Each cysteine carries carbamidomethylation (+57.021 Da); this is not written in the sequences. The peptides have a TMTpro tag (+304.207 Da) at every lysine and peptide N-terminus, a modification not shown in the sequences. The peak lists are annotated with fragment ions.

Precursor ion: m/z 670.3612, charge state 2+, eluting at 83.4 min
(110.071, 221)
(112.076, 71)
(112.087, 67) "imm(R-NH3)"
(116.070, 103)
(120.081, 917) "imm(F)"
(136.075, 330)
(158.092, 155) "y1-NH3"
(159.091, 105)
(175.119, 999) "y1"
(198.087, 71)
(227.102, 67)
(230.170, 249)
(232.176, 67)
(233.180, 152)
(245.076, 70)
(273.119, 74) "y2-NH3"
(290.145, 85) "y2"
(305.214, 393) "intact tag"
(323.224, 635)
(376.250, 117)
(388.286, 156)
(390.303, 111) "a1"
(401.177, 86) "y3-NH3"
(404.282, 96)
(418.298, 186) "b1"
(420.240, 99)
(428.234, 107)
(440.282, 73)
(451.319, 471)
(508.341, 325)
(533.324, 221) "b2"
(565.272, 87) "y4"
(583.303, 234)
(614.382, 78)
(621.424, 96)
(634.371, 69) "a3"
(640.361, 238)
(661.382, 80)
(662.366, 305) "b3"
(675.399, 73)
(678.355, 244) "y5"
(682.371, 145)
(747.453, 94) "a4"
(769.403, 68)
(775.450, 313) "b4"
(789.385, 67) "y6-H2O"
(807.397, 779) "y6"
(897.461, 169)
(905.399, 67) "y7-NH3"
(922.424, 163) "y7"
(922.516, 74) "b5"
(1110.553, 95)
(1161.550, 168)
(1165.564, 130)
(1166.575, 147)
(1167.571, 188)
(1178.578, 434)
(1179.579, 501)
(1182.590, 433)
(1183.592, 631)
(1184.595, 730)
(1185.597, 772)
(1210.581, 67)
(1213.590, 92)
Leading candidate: IDELFQDR (99%)
PTMs: only the fixed ones; Elemental formula: C53[13C]7H95N13[15N]2O19; Calculated mass: 1338.7104 Da; Error: -1.9 ppm; Explained intensity: 38%; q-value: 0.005; Protein match: Clusterin (CLU, P10909); Position in protein: 187-194; Protein's organism: Homo sapiens; Precursor neutral mass: 1338.708 Da; Peptide ends: one end was not made by the enzyme; Residues the ladder does not order: none

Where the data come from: The analysed material came from Homo sapiens. Cleavage enzyme: trypsin. Instrument used: Orbitrap Exploris 480. Fragmentation used: HCD.